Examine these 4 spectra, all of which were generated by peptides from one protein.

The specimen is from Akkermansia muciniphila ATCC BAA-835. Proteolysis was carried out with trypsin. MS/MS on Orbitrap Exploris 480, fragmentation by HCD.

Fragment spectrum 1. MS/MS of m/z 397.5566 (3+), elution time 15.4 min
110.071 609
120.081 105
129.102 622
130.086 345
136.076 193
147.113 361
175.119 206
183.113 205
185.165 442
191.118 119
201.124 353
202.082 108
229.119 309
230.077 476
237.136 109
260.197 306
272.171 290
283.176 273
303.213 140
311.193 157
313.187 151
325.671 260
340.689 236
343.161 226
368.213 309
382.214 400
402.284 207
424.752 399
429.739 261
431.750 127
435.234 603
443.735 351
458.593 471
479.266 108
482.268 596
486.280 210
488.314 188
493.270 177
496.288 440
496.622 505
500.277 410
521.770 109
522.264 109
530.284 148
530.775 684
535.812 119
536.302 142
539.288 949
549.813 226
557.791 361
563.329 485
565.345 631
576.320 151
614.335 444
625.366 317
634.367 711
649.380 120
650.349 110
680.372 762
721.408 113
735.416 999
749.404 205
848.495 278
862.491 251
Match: LNDLTAKYPR [high, 99%]
Assignments:
110.071 609 ?
120.081 105 ?
129.102 622 ?
130.086 345 ?
136.076 193 imm Y
147.113 361 ?
175.119 206 y1
183.113 205 ?
185.165 442 ?
191.118 119 ?
201.124 353 ?
202.082 108 ?
229.119 309 ?
230.077 476 ?
237.136 109 ?
260.197 306 ?
272.171 290 y2
283.176 273 ?
303.213 140 ?
311.193 157 ?
313.187 151 ?
325.671 260 ?
340.689 236 ?
343.161 226 b3
368.213 309 y6(2+)
382.214 400 ?
402.284 207 ?
424.752 399 y7(2+)
429.739 261 ?
431.750 127 ?
435.234 603 y3
443.735 351 ?
458.593 471 ?
479.266 108 ?
482.268 596 y8(2+)
486.280 210 ?
488.314 188 ?
493.270 177 ?
496.288 440 ?
496.622 505 ?
500.277 410 ?
521.770 109 ?
522.264 109 ?
530.284 148 y9-H2O(2+)
530.775 684 y9-NH3(2+)
535.812 119 ?
536.302 142 ?
539.288 949 y9(2+)
549.813 226 ?
557.791 361 ?
563.329 485 y4
565.345 631 ?
576.320 151 ?
614.335 444 ?
625.366 317 ?
634.367 711 y5
649.380 120 ?
650.349 110 ?
680.372 762 ?
721.408 113 ?
735.416 999 y6
749.404 205 ?
848.495 278 y7
862.491 251 ?

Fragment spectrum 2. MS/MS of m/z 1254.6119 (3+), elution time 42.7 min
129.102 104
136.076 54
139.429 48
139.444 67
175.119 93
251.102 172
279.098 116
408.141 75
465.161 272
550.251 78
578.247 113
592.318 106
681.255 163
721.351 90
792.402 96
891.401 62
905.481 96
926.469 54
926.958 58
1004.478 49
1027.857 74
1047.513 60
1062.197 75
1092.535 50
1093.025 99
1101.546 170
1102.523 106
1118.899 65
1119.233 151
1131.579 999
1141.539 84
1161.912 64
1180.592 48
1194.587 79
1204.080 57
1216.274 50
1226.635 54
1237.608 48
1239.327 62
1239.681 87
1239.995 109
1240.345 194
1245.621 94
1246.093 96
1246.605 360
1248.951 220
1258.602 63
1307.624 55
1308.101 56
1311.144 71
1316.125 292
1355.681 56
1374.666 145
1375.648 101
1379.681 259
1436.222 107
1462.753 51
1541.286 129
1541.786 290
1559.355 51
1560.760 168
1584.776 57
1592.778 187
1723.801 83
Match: DYEGICPIIHITNAQNQKYWQDPELAEAFQAR [high, 99%]
Assignments:
129.102 104 ?
136.076 54 imm Y
139.429 48 ?
139.444 67 ?
175.119 93 y1
251.102 172 a2
279.098 116 b2
408.141 75 b3
465.161 272 b4
550.251 78 a5
578.247 113 b5
592.318 106 y5
681.255 163 b6
721.351 90 y6
792.402 96 y7
891.401 62 b8
905.481 96 y8
926.469 54 y15(2+)
926.958 58 ?
1004.478 49 b9
1027.857 74 ?
1047.513 60 y17(2+)
1062.197 75 ?
1092.535 50 b19-H2O(2+)
1093.025 99 b19-NH3(2+)
1101.546 170 b19(2+)
1102.523 106 y18-H2O(2+)
1118.899 65 y29(3+)
1119.233 151 y29(3+) M+1
1131.579 999 y10
1141.539 84 b10
1161.912 64 y30(3+)
1180.592 48 ?
1194.587 79 b20(2+)
1204.080 57 y20(2+)
1216.274 50 y31(3+)
1226.635 54 ?
1237.608 48 ?
1239.327 62 ?
1239.681 87 ?
1239.995 109 ?
1240.345 194 ?
1245.621 94 ?
1246.093 96 y21-NH3(2+)
1246.605 360 y11
1248.951 220 p-NH3(3+)
1258.602 63 b21(2+)
1307.624 55 b22-NH3(2+)
1308.101 56 ?
1311.144 71 y22(2+)
1316.125 292 b22(2+)
1355.681 56 b12
1374.666 145 y12
1375.648 101 ?
1379.681 259 y23(2+)
1436.222 107 y24(2+)
1462.753 51 ?
1541.286 129 y26(2+)
1541.786 290 y26(2+) M+1
1559.355 51 ?
1560.760 168 y13
1584.776 57 ?
1592.778 187 y27(2+)
1723.801 83 y14

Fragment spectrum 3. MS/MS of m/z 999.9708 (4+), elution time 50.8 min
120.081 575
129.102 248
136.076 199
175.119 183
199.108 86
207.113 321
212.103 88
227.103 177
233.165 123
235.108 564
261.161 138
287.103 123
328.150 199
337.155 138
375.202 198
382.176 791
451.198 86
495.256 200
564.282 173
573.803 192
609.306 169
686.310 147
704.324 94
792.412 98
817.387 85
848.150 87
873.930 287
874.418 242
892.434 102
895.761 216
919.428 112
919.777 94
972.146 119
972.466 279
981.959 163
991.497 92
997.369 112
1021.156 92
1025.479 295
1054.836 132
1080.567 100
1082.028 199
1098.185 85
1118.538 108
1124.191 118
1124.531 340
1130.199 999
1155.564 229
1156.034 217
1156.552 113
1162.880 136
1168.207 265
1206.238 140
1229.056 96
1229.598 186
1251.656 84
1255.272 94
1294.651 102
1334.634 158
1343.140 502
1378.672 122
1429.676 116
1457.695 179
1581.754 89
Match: AYFLNPETFGTAPMFFLSTDLEENDEESRNISRR [high, 99%]
Assignments:
120.081 575 imm F
129.102 248 ?
136.076 199 imm Y
175.119 183 y1
199.108 86 internal PE-CO
207.113 321 a2
212.103 88 internal NP
227.103 177 internal PE
233.165 123 internal FL-CO
235.108 564 b2
261.161 138 internal FL
287.103 123 ?
328.150 199 internal PET
337.155 138 ?
375.202 198 internal FLN
382.176 791 b3
451.198 86 ?
495.256 200 b4
564.282 173 ?
573.803 192 y9(2+)
609.306 169 b5
686.310 147 ?
704.324 94 ?
792.412 98 ?
817.387 85 y13(2+)
848.150 87 ?
873.930 287 y14(2+)
874.418 242 ?
892.434 102 ?
895.761 216 y22(3+)
919.428 112 y23(3+)
919.777 94 ?
972.146 119 ?
972.466 279 ?
981.959 163 y16(2+)
991.497 92 ?
997.369 112 ?
1021.156 92 y26(3+)
1025.479 295 y17(2+)
1054.836 132 y27(3+)
1080.567 100 ?
1082.028 199 y18(2+)
1098.185 85 ?
1118.538 108 ?
1124.191 118 ?
1124.531 340 ?
1130.199 999 y29(3+)
1155.564 229 y19(2+)
1156.034 217 ?
1156.552 113 ?
1162.880 136 ?
1168.207 265 y30(3+)
1206.238 140 ?
1229.056 96 ?
1229.598 186 ?
1251.656 84 ?
1255.272 94 ?
1294.651 102 ?
1334.634 158 y22-NH3(2+)
1343.140 502 y22(2+)
1378.672 122 y23(2+)
1429.676 116 ?
1457.695 179 y25(2+)
1581.754 89 y27(2+)

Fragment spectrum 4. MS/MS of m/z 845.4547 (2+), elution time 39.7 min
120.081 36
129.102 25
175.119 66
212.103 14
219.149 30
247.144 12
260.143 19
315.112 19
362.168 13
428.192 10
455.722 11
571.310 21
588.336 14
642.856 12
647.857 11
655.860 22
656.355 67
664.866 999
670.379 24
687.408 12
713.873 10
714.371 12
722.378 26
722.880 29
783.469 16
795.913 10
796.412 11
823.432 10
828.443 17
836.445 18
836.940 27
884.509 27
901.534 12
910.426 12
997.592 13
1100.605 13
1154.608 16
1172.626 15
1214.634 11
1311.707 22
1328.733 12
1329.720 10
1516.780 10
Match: VFDPNCLTIVWARR [fairly high, 90%]
Assignments:
120.081 36 imm F
129.102 25 ?
175.119 66 y1
212.103 14 internal PN
219.149 30 a2
247.144 12 b2
260.143 19 ?
315.112 19 internal PNC
362.168 13 b3
428.192 10 ?
455.722 11 ?
571.310 21 y4-NH3
588.336 14 y4
642.856 12 ?
647.857 11 ?
655.860 22 y11-H2O(2+)
656.355 67 y11-NH3(2+)
664.866 999 y11(2+)
670.379 24 y5-NH3
687.408 12 y5
713.873 10 y12-NH3(2+)
714.371 12 y12-NH3(2+) M+1
722.378 26 y12(2+)
722.880 29 y12(2+) M+1
783.469 16 y6-NH3
795.913 10 y13(2+)
796.412 11 y13(2+) M+1
823.432 10 ?
828.443 17 ?
836.445 18 p-H2O(2+)
836.940 27 p-NH3(2+)
884.509 27 y7-NH3
901.534 12 y7
910.426 12 ?
997.592 13 y8-NH3
1100.605 13 y9-NH3
1154.608 16 ?
1172.626 15 ?
1214.634 11 y10-NH3
1311.707 22 y11-NH3
1328.733 12 y11
1329.720 10 ?
1516.780 10 ?

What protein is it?
Alpha-glucan phosphorylase (Amuc_0235, B2UMC9).

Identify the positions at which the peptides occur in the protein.
AYFLNPETFGTAPMFFLSTDLEENDEESRNISRR (116-149), DYEGICPIIHITNAQNQKYWQDPELAEAFQAR (286-317), VFDPNCLTIVWARR (344-357), LNDLTAKYPR (407-416).

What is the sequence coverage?
The peptides cover 90 of the 554 residues, i.e. 16%.